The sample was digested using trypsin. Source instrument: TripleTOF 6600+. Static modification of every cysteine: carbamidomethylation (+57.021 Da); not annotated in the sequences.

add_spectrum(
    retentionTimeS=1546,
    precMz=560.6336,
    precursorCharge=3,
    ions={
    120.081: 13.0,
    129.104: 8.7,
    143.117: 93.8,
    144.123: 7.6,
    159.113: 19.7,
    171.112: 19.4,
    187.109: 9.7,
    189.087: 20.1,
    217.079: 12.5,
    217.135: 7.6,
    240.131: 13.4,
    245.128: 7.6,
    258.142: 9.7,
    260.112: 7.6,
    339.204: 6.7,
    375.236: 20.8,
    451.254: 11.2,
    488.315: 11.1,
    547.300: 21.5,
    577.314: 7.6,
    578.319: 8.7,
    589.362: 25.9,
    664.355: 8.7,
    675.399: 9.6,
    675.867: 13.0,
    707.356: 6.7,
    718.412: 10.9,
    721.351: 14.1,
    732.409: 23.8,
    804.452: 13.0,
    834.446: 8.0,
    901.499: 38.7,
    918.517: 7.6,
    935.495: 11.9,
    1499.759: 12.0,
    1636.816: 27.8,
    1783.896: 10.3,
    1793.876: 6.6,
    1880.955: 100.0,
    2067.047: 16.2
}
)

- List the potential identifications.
  SELEKLDFETLTVR
Confidence: confident

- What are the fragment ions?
  375.236 = y3; 488.315 = y4; 589.362 = y5; 718.412 = y6; 547.300 = y9++; 675.867 = y11++; 732.409 = y12++; 217.079 = b2; 189.087 = a2; 120.081 = imm F
Probably mixed in: GISVPFHSSYLMSGVKPFQR, 4+, precursor 560.04. Ions: 171.112 = b2; 918.517 = y8; 1499.759 = y13; 1783.896 = y15; 1880.955 = y16; 2067.047 = y18